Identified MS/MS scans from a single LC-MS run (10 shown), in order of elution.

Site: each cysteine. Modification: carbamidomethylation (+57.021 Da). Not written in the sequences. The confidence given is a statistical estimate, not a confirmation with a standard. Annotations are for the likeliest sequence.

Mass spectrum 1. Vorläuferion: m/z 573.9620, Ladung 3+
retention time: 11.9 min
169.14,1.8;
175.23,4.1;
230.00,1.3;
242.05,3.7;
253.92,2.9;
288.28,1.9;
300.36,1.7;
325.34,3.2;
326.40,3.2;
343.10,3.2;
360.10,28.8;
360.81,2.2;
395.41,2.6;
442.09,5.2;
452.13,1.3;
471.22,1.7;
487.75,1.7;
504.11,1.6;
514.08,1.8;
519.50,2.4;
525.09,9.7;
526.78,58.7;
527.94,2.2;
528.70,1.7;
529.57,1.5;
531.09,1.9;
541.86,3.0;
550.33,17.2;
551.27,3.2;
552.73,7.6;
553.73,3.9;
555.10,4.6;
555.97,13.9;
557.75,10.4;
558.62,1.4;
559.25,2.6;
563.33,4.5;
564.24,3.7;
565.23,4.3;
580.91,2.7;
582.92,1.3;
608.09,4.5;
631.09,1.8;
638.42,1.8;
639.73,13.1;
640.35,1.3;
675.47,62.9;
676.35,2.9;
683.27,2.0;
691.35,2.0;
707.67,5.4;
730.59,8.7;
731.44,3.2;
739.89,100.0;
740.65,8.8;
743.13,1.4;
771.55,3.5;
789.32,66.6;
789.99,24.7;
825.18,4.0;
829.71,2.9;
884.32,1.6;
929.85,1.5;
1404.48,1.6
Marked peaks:
ion	m/z
y8^2+	525.09
y10^2+	639.73
y11^2+	675.47
y12^2+	739.89
y13^2+	789.32
y13^3+	526.78
y14^2+	825.18
y14^3+	550.33
b3	242.05
b5	442.09
b6	555.97
y12-18^2+	730.59
a4	343.10
Best hit: AAVEANDLEQM(+15.99)KTKR (99%)
Formula: C70H122N22O26S | Bonds covered: 7 of 14 | Source protein: Chaperone protein DnaK (dnaK, A0A2T5ILN3) | Position in protein: 545-559 | Taxon: Trichococcus patagoniensis

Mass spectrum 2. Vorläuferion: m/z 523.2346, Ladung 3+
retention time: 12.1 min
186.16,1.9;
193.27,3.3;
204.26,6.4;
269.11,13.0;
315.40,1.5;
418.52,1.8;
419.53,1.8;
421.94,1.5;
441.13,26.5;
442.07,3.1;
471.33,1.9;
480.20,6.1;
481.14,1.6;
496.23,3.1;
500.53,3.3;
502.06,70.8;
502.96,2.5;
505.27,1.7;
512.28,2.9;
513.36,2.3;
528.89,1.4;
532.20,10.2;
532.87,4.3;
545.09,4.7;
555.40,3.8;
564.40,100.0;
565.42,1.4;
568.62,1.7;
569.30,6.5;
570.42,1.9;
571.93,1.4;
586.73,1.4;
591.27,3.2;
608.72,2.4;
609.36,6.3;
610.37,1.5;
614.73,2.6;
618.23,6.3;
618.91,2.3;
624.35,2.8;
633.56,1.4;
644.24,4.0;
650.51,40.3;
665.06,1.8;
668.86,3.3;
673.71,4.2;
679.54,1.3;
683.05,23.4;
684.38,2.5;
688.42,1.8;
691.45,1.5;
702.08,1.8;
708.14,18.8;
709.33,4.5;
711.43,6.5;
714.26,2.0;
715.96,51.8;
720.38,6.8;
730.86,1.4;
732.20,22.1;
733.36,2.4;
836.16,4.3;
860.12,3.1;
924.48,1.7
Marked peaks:
ion	m/z
y2	204.26
y6	708.14
y10^2+	564.40
y12^2+	650.51
y13^2+	715.96
b2	269.11
b4	441.13
b5	512.28
b6	569.30
b7	732.20
b11^2+	618.23
b12^2+	683.05
b13^2+	711.43
y5-18	591.27
b7-18	714.26
b4 isotope	442.07
b6 isotope	570.42
y6 isotope	709.33
b7 isotope	733.36
Best hit: HMGDAGYKVEM(+15.99)EGK (99%)
Formula: C65H102N18O23S2 | Bonds covered: 10 of 13 | Source protein: Chaperone protein DnaK (dnaK, A0A2T5ILN3) | Position in protein: 70-83 | Taxon: Trichococcus patagoniensis

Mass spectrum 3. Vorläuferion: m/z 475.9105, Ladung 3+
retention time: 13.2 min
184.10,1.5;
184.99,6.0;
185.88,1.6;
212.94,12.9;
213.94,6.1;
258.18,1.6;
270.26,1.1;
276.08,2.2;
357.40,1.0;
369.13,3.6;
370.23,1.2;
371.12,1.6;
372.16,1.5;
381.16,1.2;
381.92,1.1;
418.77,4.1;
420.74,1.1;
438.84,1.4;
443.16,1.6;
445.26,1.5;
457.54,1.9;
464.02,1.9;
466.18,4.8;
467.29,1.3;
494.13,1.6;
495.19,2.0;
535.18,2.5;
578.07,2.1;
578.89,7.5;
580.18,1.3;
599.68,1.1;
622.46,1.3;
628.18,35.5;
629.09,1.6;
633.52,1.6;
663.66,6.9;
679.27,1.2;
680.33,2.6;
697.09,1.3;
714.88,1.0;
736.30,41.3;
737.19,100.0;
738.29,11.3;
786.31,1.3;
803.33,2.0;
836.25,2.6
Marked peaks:
ion	m/z
y7	737.19
y7^2+	369.13
y10^2+	535.18
y11^2+	578.89
y12^2+	628.18
y13^2+	663.66
y7 isotope	738.29
Best hit: VAVSGQM(+15.99)HGPEIGK (90%)
Formula: C60H100N18O20S | Bonds covered: 5 of 13 | Source protein: Glutamate--tRNA ligase (gltX, A0A2T5IJI4) | Position in protein: 455-468 | Taxon: Trichococcus patagoniensis

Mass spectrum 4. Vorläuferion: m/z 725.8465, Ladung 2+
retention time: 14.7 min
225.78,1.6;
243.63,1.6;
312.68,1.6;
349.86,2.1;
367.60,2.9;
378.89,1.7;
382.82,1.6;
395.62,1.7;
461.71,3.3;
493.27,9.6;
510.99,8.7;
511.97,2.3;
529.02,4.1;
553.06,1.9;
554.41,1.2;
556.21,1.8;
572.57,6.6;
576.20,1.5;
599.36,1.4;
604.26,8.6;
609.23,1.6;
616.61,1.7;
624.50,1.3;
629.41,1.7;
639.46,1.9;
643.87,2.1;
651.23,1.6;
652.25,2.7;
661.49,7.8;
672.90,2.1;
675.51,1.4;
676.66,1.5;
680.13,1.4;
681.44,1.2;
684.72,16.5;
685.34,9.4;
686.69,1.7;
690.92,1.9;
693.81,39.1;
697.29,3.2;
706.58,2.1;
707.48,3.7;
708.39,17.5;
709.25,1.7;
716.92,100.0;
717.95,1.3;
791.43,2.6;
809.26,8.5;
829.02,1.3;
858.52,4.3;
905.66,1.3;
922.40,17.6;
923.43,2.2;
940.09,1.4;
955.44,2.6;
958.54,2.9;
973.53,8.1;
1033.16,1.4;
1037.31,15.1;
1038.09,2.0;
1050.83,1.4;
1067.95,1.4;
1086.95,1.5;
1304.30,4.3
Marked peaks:
ion	m/z
y4	493.27
y7	809.26
y8	922.40
y8^2+	461.71
y9	1037.31
y11^2+	604.26
y12^2+	661.49
b5	529.02
b9	958.54
y7-18	791.43
y12-18^2+	652.25
b5-18	510.99
p-18^2+	716.92
y8 isotope	923.43
Best hit: ENGIDLSNDKM(+15.99)AK (99%)
Formula: C58H99N17O24S | Bonds covered: 6 of 12 | Source protein: Chaperone protein DnaK (dnaK, A0A2T5ILN3) | Position in protein: 218-230 | Taxon: Trichococcus patagoniensis

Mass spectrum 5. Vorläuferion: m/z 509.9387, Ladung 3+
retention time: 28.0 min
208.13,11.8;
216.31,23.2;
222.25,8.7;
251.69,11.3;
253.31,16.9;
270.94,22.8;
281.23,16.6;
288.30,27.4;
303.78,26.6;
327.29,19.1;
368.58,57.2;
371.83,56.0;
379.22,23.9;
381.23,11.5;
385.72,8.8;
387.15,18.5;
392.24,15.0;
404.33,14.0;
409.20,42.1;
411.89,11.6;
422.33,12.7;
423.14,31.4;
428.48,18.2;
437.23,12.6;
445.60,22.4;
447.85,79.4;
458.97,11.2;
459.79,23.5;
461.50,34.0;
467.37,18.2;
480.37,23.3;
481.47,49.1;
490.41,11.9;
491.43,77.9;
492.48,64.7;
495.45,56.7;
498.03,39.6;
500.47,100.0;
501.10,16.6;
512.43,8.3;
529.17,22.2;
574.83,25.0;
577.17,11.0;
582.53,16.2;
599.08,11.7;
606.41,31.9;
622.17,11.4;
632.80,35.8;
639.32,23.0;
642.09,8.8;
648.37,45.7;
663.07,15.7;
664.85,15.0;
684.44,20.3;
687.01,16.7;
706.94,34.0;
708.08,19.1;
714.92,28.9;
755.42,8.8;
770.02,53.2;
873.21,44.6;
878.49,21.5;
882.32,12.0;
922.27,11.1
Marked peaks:
ion	m/z
y5	606.41
y5^2+	303.78
y8^2+	445.60
y12^2+	714.92
b5	639.32
b6^2+	368.58
b8^2+	461.50
Best hit: VTM(+15.99)KYPSVFLNGR (90%)
Formula: C69H110N18O19S | Bonds covered: 4 of 12 | Source protein: Iron-regulated ABC transporter membrane component SufB (C8U37_11210, A0A2T5IIW4) | Position in protein: 294-306 | Taxon: Trichococcus patagoniensis

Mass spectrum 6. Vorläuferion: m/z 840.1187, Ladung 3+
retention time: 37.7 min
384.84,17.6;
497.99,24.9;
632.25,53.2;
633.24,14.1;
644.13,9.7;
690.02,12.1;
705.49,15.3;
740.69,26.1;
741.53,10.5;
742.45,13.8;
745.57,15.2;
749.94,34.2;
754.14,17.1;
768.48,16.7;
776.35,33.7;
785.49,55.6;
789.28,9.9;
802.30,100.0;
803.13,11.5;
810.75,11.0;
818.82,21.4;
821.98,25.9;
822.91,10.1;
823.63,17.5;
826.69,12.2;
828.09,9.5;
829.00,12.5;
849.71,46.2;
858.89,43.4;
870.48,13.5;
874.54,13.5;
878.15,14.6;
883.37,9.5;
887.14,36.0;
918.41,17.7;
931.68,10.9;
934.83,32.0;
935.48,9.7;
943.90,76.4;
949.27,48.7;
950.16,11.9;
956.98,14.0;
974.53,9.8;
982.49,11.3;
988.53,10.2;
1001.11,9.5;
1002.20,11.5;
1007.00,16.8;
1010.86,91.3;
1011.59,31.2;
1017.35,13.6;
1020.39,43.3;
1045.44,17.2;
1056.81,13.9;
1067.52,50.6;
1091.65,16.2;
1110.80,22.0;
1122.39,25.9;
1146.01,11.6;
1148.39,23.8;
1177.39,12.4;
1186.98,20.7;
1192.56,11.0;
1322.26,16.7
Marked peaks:
ion	m/z
y5	632.25
y7	802.30
y8	949.27
y9	1020.39
y11	1192.56
y15^2+	768.48
y16^2+	818.82
y18^2+	918.41
y19^2+	982.49
y20^2+	1010.86
y21^2+	1067.52
b4	384.84
b5	497.99
b8	754.14
b16^2+	749.94
b17^2+	785.49
b18^2+	858.89
b19^2+	887.14
b20^2+	943.90
b23^2+	1122.39
b24^2+	1186.98
b17-18^2+	776.35
b20-18^2+	934.83
y5 isotope	633.24
y7 isotope	803.13
y8 isotope	950.16
Best hit: GLDVIGQAQTGTGKTAAFGLPM(+15.99)LQK (99%)
Formula: C110H184N30O35S | Bonds covered: 15 of 24 | Source protein: DEAD-box ATP-dependent RNA helicase CshA (cshA, A0A2T5IF61) | Position in protein: 38-62 | Taxon: Trichococcus patagoniensis

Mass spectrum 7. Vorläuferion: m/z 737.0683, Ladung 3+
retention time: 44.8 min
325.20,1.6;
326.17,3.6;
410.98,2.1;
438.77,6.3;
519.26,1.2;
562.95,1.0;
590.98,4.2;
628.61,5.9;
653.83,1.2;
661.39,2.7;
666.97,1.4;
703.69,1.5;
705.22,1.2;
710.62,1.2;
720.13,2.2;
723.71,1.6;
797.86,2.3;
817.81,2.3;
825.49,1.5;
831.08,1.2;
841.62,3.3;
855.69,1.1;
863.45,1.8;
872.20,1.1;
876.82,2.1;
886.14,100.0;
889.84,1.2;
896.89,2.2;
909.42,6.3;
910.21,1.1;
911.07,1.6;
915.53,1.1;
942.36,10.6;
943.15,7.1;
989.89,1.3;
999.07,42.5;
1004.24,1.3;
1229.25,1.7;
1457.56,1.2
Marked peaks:
ion	m/z
y15^2+	886.14
y15^3+	590.98
y16^2+	942.36
y16^3+	628.61
y17^2+	999.07
b3	326.17
b16^2+	896.89
y15-18^2+	876.82
Best hit: VLLLPTDPNDDKNIIMEIR (90%)
Formula: C97H165N25O31S | Bonds covered: 4 of 18 | Source protein: Peptide chain release factor 1 (prfA, A0A2T5IN49) | Position in protein: 97-115 | Taxon: Trichococcus patagoniensis

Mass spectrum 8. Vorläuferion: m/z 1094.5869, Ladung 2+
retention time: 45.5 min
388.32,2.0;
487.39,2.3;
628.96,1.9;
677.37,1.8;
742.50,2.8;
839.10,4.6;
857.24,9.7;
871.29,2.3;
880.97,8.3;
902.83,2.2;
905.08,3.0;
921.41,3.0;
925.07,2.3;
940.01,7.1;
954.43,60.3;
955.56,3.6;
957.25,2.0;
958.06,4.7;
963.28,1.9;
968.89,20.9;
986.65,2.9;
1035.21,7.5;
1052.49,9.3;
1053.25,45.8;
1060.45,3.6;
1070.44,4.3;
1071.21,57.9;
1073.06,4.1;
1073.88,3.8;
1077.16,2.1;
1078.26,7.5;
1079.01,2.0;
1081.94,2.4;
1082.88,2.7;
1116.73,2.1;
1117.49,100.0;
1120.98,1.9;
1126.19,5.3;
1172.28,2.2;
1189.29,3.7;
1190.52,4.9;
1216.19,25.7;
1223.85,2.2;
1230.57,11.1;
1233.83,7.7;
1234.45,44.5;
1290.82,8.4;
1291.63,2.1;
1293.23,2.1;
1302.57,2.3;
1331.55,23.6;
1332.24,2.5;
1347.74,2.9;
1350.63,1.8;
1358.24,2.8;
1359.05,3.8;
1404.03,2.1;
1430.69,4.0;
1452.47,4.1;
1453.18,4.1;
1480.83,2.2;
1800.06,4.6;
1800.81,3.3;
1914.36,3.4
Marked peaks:
ion	m/z
y8	954.43
y9	1117.49
y10	1230.57
y12	1430.69
b10	1071.21
b11	1234.45
b16	1800.81
b10-18	1053.25
b8 or y7	857.24
y11 or b12	1331.55
y8 isotope	955.56
Best hit: LSELADEVTLYPQELVNVR (99%)
Formula: C97H158N24O33 | Bonds covered: 5 of 18 | Source protein: Phosphoglucosamine mutase (glmM, A0A2T5INY0) | Position in protein: 362-380 | Taxon: Trichococcus patagoniensis

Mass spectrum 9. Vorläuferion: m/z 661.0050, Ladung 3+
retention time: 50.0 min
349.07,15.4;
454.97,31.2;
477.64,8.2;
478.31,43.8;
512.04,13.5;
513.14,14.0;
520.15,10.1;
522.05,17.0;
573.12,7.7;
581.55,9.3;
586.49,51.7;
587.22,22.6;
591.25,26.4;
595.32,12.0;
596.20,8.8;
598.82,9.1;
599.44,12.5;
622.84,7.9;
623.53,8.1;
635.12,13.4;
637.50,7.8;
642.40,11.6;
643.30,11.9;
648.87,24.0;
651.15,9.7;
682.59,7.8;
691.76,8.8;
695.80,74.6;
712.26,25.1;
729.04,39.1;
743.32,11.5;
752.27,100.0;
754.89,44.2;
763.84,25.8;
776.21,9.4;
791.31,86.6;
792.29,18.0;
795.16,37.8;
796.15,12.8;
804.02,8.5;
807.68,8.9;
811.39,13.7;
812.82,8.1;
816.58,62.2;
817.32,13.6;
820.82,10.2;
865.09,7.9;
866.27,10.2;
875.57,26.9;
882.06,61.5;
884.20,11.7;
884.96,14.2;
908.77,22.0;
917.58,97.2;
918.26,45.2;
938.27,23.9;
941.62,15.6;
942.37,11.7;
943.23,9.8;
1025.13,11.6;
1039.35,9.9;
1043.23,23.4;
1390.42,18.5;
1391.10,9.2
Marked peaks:
ion	m/z
y3	349.07
y4	478.31
y5	591.25
y7	791.31
y8	938.27
y9	1039.35
y9^2+	520.15
y11^2+	635.12
y12^2+	691.76
y14^2+	763.84
y15^2+	820.82
y16^2+	884.20
y17^2+	941.62
b4	454.97
b5	512.04
b7	712.26
b10	1043.23
b10^2+	522.05
b13	1390.42
b13^2+	695.80
b14^2+	752.27
b15^2+	816.58
b16^2+	882.06
b17^2+	917.58
y5-18	573.12
y12-18^2+	682.59
y14-18^2+	754.89
b10-18^2+	513.14
b12-18^2+	651.15
b14-18^2+	743.32
b17-18^2+	908.77
y7 isotope	792.29
Best hit: VNQIGSLTETFEAIEMAK (99%)
Formula: C86H141N21O30S | Bonds covered: 15 of 17 | Source protein: Enolase (eno, A0A2T5IN80) | Position in protein: 341-358 | Taxon: Trichococcus patagoniensis

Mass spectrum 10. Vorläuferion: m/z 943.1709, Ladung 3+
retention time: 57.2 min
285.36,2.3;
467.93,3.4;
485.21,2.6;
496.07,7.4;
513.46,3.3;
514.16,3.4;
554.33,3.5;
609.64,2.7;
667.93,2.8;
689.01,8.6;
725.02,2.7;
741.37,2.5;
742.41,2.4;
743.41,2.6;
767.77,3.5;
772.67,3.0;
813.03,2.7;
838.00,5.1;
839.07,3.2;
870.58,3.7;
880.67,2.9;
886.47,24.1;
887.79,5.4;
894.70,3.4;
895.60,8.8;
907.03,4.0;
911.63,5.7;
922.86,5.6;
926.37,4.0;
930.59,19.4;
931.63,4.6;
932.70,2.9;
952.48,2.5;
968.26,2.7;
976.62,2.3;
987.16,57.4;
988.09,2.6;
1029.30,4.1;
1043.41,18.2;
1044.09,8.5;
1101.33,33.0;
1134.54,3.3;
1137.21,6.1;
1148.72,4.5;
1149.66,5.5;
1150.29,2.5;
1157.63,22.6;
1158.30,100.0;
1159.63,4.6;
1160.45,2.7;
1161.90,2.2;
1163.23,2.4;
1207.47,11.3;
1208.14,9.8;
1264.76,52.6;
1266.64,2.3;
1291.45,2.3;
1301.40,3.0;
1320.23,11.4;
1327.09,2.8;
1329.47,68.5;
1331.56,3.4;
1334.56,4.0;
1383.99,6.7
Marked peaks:
ion	m/z
y12^2+	689.01
y17^2+	930.59
y18^2+	987.16
y19^2+	1043.41
y20^2+	1101.33
y21^2+	1158.30
y22^2+	1208.14
y23^2+	1264.76
y24^2+	1329.47
b5	513.46
y24-18^2+	1320.23
Best hit: AVENVNDIIADAILGFDVRDQLAIDK (90%)
Formula: C124H203N33O42 | Bonds covered: 9 of 25 | Source protein: Enolase (eno, A0A2T5IN80) | Position in protein: 67-92 | Taxon: Trichococcus patagoniensis

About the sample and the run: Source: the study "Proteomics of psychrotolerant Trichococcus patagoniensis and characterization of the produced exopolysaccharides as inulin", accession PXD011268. Sample: Trichococcus patagoniensis. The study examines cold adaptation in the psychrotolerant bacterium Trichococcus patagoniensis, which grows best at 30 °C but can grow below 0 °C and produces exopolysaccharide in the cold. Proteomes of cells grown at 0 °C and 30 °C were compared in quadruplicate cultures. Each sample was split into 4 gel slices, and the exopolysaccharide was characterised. Enzyme: trypsin. Instrument: LTQ Orbitrap (fragmentation by CID). Expect fragment mass errors of up to 0.5 m/z.